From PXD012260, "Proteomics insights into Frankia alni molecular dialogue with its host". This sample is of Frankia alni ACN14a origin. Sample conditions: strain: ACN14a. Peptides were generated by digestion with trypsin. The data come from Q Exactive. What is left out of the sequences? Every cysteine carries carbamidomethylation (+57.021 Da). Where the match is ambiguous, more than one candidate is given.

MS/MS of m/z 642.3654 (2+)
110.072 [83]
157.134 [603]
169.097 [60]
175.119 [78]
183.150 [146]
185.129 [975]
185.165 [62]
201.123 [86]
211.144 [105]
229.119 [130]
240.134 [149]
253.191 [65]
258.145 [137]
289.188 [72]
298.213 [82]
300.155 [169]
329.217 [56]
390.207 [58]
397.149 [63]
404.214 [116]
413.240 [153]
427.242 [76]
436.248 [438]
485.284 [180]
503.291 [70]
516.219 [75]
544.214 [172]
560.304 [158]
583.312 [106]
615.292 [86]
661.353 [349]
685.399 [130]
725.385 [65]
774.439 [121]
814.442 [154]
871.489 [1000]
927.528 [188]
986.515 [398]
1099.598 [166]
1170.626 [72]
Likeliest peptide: IAIDPLTGVDAAK (0.99)
Molecular formula: C57H98N14O19
Theoretical neutral mass: 1282.7133 Da
Precursor mass error: +2.3 ppm
Matched intensity: 74%
Backbone bonds with an ion: 9 of 12
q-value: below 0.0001
Protein: Succinate--CoA ligase [ADP-forming] subunit beta (sucC, Q0RRK0)
Position in protein: 156-168
Protein's organism: Frankia alni
Observed mass: 1282.716 Da
Residues whose order the peaks leave open: G8-V9, A11-K13
Explained peaks: 157.134 -> a2; 183.150 -> int PL-CO; 185.129 -> b2; 201.123 -> y2-NH3; 211.144 -> int PL; 229.119 -> int ID; 289.188 -> y3; 298.213 -> b3; 300.155 -> int AID; 404.214 -> y4; 413.240 -> b4; 427.242 -> y9-H2O 2+; 436.248 -> y9 2+; 560.304 -> y6; 583.312 -> int PLTGVD; 661.353 -> y7; 774.439 -> y8; 871.489 -> y9; 986.515 -> y10; 1099.598 -> y11; 1170.626 -> y12
Likely interfering peptide: VSAVLESLPGVGR/2 at m/z 642.37, with 175.119 -> y1; 258.145 -> b3; 485.284 -> y5; 685.399 -> y7; 814.442 -> y8; 927.528 -> y9